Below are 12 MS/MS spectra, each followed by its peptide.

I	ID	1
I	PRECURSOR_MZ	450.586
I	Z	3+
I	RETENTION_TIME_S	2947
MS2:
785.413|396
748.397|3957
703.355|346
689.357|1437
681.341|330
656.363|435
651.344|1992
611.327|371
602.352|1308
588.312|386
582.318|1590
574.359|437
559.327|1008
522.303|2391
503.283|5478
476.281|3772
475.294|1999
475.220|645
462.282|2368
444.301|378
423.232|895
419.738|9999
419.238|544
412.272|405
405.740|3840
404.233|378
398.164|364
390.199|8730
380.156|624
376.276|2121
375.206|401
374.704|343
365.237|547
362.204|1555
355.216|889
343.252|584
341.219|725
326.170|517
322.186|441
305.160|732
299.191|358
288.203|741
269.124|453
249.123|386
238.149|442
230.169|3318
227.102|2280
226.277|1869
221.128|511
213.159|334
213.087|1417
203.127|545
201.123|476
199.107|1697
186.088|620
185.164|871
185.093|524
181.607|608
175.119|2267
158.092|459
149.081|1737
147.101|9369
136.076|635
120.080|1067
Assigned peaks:
ion	m/z
y1 +R	175.119
y2 +F	322.186
y3 +T	423.232
y4 +V	522.303
y5 +E	651.344
y6 +P	748.397
y6(2+)	374.704
b1 +(+229.16)-C(+57.02)	390.199
b2 +L	503.283
b3 +V	602.352
y1-NH3	158.092
y2-NH3	305.160
a1	362.204
a3	574.359
VPE internal	326.170
F immonium	120.080
cleaved tag	230.169
Peptide: (+229.16)-C(+57.02)LVPEVTFR, 99%
Mods: a TMT 6/10/11-plex tag on the N-terminus and carbamidomethylation on C1 | Matched intensity: 36% | Protein match: Enhancer of mRNA-decapping protein 3 (EDC3, Q96F86) | Order taken from the database: none

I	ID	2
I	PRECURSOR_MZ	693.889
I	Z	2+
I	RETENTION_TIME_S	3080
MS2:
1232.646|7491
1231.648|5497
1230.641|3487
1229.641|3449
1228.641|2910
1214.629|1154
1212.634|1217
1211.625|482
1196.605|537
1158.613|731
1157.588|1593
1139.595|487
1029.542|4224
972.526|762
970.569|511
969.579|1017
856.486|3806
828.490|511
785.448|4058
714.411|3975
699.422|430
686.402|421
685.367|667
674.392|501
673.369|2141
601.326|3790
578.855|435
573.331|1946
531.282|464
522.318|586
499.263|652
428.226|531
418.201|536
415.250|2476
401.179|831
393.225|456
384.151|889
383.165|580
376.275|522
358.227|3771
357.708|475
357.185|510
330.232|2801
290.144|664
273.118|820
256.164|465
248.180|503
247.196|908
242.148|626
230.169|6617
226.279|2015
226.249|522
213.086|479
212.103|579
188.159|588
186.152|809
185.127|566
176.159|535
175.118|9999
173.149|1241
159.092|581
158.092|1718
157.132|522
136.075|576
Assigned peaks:
ion	m/z
y1 +R	175.118
y2 +D	290.144
y3 +Q	418.201
y4 +L	531.282
y6 +AA	673.369
y8 +WL	972.526
y9 +G	1029.542
b1 +(+229.16)-Q	358.227
b2 +G	415.250
b3 +W	601.326
b4 +L	714.411
b5 +A	785.448
b6 +A	856.486
b7 +L	969.579
y1-NH3	158.092
y2-NH3	273.118
y3-NH3	401.179
a1	330.232
a3	573.331
a6	828.490
prec-NH3(2+)	685.367
LA-CO internal	157.132
LA internal	185.127
LQ internal	242.148
LAA internal	256.164
GWLA internal	428.226
W immonium	159.092
cleaved tag	230.169
Peptide: (+229.16)-QGWLAALQDR, 99%
Mods: a TMT 6/10/11-plex tag on the N-terminus | Matched intensity: 58% | Protein match: Nurim (NRM, Q8IXM6) | Order taken from the database: none

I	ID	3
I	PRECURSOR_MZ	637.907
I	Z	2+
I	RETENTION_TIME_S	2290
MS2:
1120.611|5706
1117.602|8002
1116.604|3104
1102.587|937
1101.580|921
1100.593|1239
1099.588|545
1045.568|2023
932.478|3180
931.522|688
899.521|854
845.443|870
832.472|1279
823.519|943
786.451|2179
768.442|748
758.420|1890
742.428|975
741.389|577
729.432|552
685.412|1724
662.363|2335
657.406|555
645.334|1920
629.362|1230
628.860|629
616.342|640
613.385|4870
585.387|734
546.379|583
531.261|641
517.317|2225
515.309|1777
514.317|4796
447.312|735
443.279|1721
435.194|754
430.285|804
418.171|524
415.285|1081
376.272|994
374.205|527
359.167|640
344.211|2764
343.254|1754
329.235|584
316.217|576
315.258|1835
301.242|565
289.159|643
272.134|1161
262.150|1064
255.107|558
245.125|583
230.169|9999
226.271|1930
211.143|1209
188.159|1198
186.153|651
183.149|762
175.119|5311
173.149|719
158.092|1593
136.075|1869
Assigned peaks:
ion	m/z
y1 +K(+229.16)	376.272
y2 +A	447.312
y3 +V	546.379
b1 +(+229.16)-V	329.235
b3 +AD	515.309
b4 +T	616.342
b5 +I	729.432
y2-NH3	430.285
a1	301.242
cleaved tag	230.169
Peptide: (+229.16)-VADTIVAK(+229.16), 90%
Mods: a TMT 6/10/11-plex tag on the N-terminus and a TMT 6/10/11-plex tag on K8 | Matched intensity: 16% | Protein match: Cytoplasmic dynein 2 heavy chain 1 (DYNC2H1, Q8NCM8) | Order taken from the database: A2-D3

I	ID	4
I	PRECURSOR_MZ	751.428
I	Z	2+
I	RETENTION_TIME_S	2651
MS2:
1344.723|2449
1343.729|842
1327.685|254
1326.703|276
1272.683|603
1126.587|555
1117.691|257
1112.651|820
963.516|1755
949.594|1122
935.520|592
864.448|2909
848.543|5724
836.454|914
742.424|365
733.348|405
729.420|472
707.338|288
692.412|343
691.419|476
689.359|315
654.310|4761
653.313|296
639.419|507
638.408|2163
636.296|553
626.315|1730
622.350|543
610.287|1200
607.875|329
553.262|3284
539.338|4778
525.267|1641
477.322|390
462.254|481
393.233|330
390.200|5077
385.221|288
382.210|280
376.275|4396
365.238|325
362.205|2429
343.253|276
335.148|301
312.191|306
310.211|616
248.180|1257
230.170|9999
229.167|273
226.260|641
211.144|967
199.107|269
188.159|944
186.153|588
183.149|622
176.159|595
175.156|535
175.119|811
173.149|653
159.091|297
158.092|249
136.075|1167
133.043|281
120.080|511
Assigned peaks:
ion	m/z
y1 +K(+229.16)	376.275
y2 +Y	539.338
y3 +V	638.408
y5 +PL	848.543
y6 +T	949.594
y7 +Y	1112.651
b1 +(+229.16)-C(+57.02)	390.200
b2 +Y	553.262
b3 +T	654.310
b5 +PL	864.448
b6 +V	963.516
b7 +Y	1126.587
b3-H2O	636.296
b4-H2O	733.348
a1	362.205
a2	525.267
a3	626.315
a5	836.454
a6	935.520
prec-H2O(2+)	742.424
PL-CO internal	183.149
TP internal	199.107
PL internal	211.144
PLV internal	310.211
TPL internal	312.191
C(cam) immonium	133.043
Y immonium	136.075
cleaved tag	230.170
Peptide: (+229.16)-C(+57.02)YTPLVYK(+229.16), 99%
Mods: a TMT 6/10/11-plex tag on the N-terminus, carbamidomethylation on C1 and a TMT 6/10/11-plex tag on K8 | Matched intensity: 76% | Protein match: Dihydroxyacetone phosphate acyltransferase (GNPAT, O15228) | Order taken from the database: P4-L5

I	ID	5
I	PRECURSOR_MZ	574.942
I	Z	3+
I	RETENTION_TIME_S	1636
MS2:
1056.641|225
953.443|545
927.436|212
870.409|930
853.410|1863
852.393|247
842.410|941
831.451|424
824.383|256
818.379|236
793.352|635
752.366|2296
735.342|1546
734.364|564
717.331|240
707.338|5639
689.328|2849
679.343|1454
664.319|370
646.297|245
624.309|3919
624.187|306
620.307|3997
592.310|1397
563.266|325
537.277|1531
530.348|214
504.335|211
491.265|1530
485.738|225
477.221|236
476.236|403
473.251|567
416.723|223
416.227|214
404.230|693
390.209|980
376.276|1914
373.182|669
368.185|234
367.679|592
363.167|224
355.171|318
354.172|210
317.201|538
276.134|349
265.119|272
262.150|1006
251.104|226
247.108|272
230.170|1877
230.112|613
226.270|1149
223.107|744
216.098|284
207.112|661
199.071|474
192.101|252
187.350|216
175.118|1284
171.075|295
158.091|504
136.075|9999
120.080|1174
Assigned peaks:
ion	m/z
y1 +R	175.118
y2 +S	262.150
y3 +Q	390.209
y4 +F	537.277
y5 +S	624.309
y6 +Q	752.366
y7 +T	853.410
b1 +(+229.16)-S	317.201
b2 +S	404.230
b3 +S	491.265
b4 +E	620.307
b5 +S	707.338
b6 +Y	870.409
y1-NH3	158.091
y3-NH3	373.182
y6-NH3	735.342
y6-H2O(2+)	367.679
b3-H2O	473.251
b5-H2O	689.328
b6-H2O	852.393
b7-H2O	953.443
a4	592.310
a5	679.343
a6	842.410
QS internal	216.098
SY-CO internal	223.107
TQ internal	230.112
YT-H2O internal	247.108
SY internal	251.104
YT internal	265.119
FQ internal	276.134
QSF internal	363.167
F immonium	120.080
Y immonium	136.075
cleaved tag	230.170
Peptide: (+229.16)-SSSESYTQSFQSR, 99%
Mods: a TMT 6/10/11-plex tag on the N-terminus | Matched intensity: 82% | Protein match: Phosphatidylinositol 4-kinase type 2-alpha (PI4K2A, Q9BTU6) | Order taken from the database: none

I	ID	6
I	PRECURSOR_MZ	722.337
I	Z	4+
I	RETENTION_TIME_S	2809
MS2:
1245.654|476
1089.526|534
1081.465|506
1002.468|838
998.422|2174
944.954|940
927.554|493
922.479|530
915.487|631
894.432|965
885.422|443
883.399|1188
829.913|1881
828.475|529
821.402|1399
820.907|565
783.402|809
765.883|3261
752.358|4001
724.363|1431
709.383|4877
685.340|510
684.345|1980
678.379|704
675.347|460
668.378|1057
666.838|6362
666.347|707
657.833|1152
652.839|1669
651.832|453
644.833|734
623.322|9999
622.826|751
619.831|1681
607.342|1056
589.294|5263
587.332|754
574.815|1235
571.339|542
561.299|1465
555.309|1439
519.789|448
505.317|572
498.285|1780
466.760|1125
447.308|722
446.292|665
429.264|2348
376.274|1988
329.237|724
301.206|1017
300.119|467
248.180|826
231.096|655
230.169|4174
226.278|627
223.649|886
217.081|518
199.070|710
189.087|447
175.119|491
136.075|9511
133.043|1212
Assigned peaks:
ion	m/z
y1 +K(+229.16)	376.274
y2 +E	505.317
y3 +Y	668.378
y4 +D	783.402
y6(2+) +VR	519.789
y7(2+) +A	555.309
y8(2+) +E	619.831
y9(2+) +E	684.345
y10(2+) +Y	765.883
y11(2+) +Q	829.913
y12(2+) +E	894.432
y13(2+) +T	944.954
y14(2+) +D	1002.468
b1 +(+229.16)-A	301.206
b2 +Q	429.264
b3 +C(+57.02)	589.294
b4 +Y	752.358
b5 +M	883.399
b6 +D	998.422
y5-NH3	922.479
y9-H2O(2+)	675.347
y11-H2O(2+)	820.907
y11-NH3(2+)	821.402
y12-H2O(2+)	885.422
b7-H2O	1081.465
a3	561.299
a4	724.363
DT-CO internal	189.087
DT-H2O internal	199.070
DT internal	217.081
TE internal	231.096
C(cam) immonium	133.043
Y immonium	136.075
cleaved tag	230.169
Peptide: (+229.16)-AQC(+57.02)YMDTEQYEEAVRDYEK(+229.16), 99%
Mods: a TMT 6/10/11-plex tag on the N-terminus, carbamidomethylation on C3 and a TMT 6/10/11-plex tag on K19 | Matched intensity: 58% | Protein match: DnaJ homolog subfamily C member 7 (DNAJC7, Q99615) | Order taken from the database: V14-R15

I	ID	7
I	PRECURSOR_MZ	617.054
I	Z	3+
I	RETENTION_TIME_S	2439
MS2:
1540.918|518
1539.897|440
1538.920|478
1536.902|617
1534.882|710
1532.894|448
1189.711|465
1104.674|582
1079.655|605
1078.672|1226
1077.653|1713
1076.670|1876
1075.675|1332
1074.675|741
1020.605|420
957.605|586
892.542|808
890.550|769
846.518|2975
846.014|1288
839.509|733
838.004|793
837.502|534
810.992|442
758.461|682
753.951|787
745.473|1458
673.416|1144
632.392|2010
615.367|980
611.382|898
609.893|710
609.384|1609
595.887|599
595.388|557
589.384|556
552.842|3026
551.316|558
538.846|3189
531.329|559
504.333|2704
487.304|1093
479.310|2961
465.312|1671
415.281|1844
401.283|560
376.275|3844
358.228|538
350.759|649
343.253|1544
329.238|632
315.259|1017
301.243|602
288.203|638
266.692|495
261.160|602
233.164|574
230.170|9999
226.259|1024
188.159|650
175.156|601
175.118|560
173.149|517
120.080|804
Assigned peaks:
ion	m/z
y1 +K(+229.16)	376.275
y2 +Q	504.333
y3 +Q	632.392
y4 +L	745.473
y5 +F	892.542
y6 +Q	1020.605
y8(2+) +K(+229.16)E	753.951
b1 +(+229.16)-I	343.253
b2(2+) +K(+229.16)	350.759
b3(2+) +E	415.281
b4 +Q	957.605
b4(2+)	479.310
b5 +F	1104.674
b5(2+)	552.842
b6(2+) +L	609.384
b7(2+) +Q	673.416
y2-NH3	487.304
y3-NH3	615.367
a1	315.259
prec-NH3(3+)	611.382
FL-CO internal	233.164
FL internal	261.160
F immonium	120.080
cleaved tag	230.170
Peptide: (+229.16)-IK(+229.16)EQFLQQK(+229.16), 99%
Mods: a TMT 6/10/11-plex tag on the N-terminus, a TMT 6/10/11-plex tag on K2 and a TMT 6/10/11-plex tag on K9 | Matched intensity: 55% | Protein match: Golgin subfamily A member 3 (GOLGA3, Q08378) | Order taken from the database: none

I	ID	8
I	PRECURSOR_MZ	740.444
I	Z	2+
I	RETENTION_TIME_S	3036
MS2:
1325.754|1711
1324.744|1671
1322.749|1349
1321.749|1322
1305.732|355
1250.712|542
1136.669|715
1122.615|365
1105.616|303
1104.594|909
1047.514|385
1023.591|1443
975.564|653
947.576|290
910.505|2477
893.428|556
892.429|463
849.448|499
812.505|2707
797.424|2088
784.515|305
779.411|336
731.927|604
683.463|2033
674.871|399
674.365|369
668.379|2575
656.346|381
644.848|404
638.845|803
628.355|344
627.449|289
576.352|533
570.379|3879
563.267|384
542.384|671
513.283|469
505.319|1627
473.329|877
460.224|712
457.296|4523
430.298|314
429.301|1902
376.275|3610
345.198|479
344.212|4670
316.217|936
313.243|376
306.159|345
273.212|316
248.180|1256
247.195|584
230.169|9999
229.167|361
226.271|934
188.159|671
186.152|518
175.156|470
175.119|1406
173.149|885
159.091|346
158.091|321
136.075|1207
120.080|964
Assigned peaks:
ion	m/z
y1 +K(+229.16)	376.275
y2 +E	505.319
y3 +Y	668.379
y4 +E	797.424
y5 +L	910.505
y6 +L	1023.591
y7 +L	1136.669
b1 +(+229.16)-N	344.212
b2 +L	457.296
b3 +L	570.379
b4 +L	683.463
b5 +E	812.505
b6 +Y	975.564
y4-H2O	779.411
a1	316.217
a2	429.301
a3	542.384
a5	784.515
a6	947.576
prec-NH3(2+)	731.927
Y immonium	136.075
cleaved tag	230.169
Peptide: (+229.16)-NLLLEYEK(+229.16), 99%
Mods: a TMT 6/10/11-plex tag on the N-terminus and a TMT 6/10/11-plex tag on K8 | Matched intensity: 65% | Protein match: GRIP and coiled-coil domain-containing protein 2 (GCC2, Q8IWJ2) | Order taken from the database: none

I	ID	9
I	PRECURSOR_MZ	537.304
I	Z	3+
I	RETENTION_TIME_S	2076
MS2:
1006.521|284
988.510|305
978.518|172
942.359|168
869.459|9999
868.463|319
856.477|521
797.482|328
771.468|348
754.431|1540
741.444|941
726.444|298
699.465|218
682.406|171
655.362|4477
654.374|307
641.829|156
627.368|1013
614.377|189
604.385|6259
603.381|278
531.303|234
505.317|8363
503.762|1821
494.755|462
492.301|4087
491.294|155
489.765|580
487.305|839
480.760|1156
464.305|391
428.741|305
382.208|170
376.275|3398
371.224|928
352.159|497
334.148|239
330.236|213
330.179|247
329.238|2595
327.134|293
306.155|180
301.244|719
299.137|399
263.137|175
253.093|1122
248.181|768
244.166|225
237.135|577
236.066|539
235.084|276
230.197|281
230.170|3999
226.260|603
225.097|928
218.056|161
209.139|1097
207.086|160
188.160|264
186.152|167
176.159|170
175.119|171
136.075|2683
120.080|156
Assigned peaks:
ion	m/z
y1 +K(+229.16)	376.275
y2 +E	505.317
y3 +V	604.385
y4 +H	741.444
y4(2+)	371.224
y5 +D	856.477
y5(2+)	428.741
b1 +(+229.16)-V	329.238
b2 +Y	492.301
b3 +Y	655.362
b4 +V	754.431
b5 +D	869.459
b6 +H	1006.521
b6(2+)	503.762
y2-H2O	487.305
b6-H2O	988.510
b6-H2O(2+)	494.755
a1	301.244
a2	464.305
a3	627.368
a6	978.518
prec-H2O(3+)	531.303
HV-CO internal	209.139
DH-CO internal	225.097
HV internal	237.135
DH internal	253.093
YV internal	263.137
YY-CO internal	299.137
YY internal	327.134
VDH internal	352.159
Y immonium	136.075
cleaved tag	230.170
Peptide: (+229.16)-VYYVDHVEK(+229.16), 99%
Mods: a TMT 6/10/11-plex tag on the N-terminus and a TMT 6/10/11-plex tag on K9 | Matched intensity: 86% | Protein match: E3 ubiquitin-protein ligase Itchy homolog (ITCH, Q96J02) | Order taken from the database: none

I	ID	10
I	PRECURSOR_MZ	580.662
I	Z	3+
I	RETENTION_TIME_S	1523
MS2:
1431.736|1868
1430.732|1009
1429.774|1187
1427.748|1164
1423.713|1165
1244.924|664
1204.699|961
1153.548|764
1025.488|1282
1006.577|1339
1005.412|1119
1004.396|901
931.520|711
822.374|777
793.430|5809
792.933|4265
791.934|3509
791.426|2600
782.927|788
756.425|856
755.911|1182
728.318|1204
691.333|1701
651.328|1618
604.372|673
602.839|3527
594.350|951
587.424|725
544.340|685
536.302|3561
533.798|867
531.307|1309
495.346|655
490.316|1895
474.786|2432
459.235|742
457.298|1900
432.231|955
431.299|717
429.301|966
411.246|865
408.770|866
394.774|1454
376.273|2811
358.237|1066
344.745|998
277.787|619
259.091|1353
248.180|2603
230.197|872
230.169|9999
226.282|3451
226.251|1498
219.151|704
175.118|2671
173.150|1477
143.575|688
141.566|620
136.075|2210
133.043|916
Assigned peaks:
ion	m/z
y1 +K(+229.16)	376.273
y2 +C(+57.02)	536.302
y3 +D	651.328
y6 +TC(+57.02)L	1025.488
y7 +Q	1153.548
b1 +(+229.16)-K(+229.16)	587.424
b3(2+) +QT	408.770
b6(2+) +C(+57.02)LD	602.839
C(cam) immonium	133.043
cleaved tag	230.169
Peptide: (+229.16)-K(+229.16)QTC(+57.02)LDC(+57.02)K(+229.16), 99%
Mods: a TMT 6/10/11-plex tag on the N-terminus, a TMT 6/10/11-plex tag on K1, carbamidomethylation on C4, carbamidomethylation on C7 and a TMT 6/10/11-plex tag on K8 | Matched intensity: 26% | Protein match: E3 ubiquitin-protein ligase rififylin (RFFL, Q8WZ73) | Order taken from the database: C4-L5

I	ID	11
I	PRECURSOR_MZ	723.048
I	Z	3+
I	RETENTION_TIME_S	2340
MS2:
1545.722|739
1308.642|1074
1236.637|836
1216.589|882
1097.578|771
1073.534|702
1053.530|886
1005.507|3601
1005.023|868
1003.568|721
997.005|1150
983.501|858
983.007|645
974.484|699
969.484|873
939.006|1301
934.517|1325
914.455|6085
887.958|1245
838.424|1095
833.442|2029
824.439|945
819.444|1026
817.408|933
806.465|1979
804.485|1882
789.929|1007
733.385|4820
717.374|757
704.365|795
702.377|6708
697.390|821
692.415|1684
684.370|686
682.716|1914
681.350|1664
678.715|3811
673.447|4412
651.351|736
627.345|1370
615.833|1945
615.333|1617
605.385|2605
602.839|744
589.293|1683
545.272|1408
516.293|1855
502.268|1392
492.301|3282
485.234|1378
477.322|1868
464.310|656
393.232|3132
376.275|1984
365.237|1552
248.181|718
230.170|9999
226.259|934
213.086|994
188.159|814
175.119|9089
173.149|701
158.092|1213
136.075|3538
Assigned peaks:
ion	m/z
y1 +R	175.119
y5	589.293
y6 +I	702.377
y7 +D	817.408
y8 +P	914.455
y14(2+)	838.424
y15(2+) +V	887.958
b1 +(+229.16)-Y	393.232
b2 +V	492.301
b3 +L	605.385
b4 +S	692.415
b5 +N	806.465
b6 +Q	934.517
b7 +Y	1097.578
b8(2+) +R	627.345
b10(2+) +PD	733.385
b11(2+) +I	789.929
b12(2+) +S	833.442
b15(2+) +PTE	997.005
y1-NH3	158.092
y4-NH3	485.234
y6-H2O	684.370
y9-NH3	1053.530
y10-NH3	1216.589
y13-NH3	1545.722
b12-H2O(2+)	824.439
a1	365.237
a2	464.310
prec-NH3(3+)	717.374
PD internal	213.086
Y immonium	136.075
cleaved tag	230.170
Peptide: (+229.16)-YVLSNQYRPDISPTER, 99%
Mods: a TMT 6/10/11-plex tag on the N-terminus | Matched intensity: 63% | Protein match: Afadin (AFDN, P55196) | Order taken from the database: P13-E15

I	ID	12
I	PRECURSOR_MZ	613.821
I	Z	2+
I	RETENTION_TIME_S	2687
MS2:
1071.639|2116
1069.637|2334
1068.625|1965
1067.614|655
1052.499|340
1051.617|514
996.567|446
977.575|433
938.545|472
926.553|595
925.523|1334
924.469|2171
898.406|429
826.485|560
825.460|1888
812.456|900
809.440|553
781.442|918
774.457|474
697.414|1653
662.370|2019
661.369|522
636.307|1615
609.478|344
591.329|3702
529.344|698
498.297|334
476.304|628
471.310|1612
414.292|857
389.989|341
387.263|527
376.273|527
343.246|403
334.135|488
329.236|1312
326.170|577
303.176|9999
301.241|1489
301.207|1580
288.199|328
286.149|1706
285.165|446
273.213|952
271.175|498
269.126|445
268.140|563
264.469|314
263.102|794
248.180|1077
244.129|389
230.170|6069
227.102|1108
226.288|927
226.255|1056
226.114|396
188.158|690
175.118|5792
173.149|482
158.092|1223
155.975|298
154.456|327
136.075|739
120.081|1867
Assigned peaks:
ion	m/z
y1 +R	175.118
y2 +Q	303.176
y5 +AFD	636.307
y7 +FD	898.406
b1 +(+229.16)-V	329.236
b2 +F	476.304
b3 +D	591.329
b4 +A	662.370
b5 +F	809.440
b6 +D	924.469
y1-NH3	158.092
y2-H2O	285.165
y2-NH3	286.149
a1	301.241
a5	781.442
FD internal	263.102
F immonium	120.081
cleaved tag	230.170
Peptide: (+229.16)-VFDAFDQR, 99%
Mods: a TMT 6/10/11-plex tag on the N-terminus | Matched intensity: 54% | Protein match: Intracellular hyaluronan-binding protein 4 (HABP4, Q5JVS0) | Order taken from the database: none

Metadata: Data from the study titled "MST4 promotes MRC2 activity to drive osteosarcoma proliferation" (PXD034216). Species of origin: Homo sapiens. Sample details: strain: SaOS-2; material: osteosarcoma cells; tmt mix: MST4 overexpression and empty vector control, three replicates each. Protein cleavage by trypsin. MS instrument: Orbitrap Fusion | fragmentation: HCD.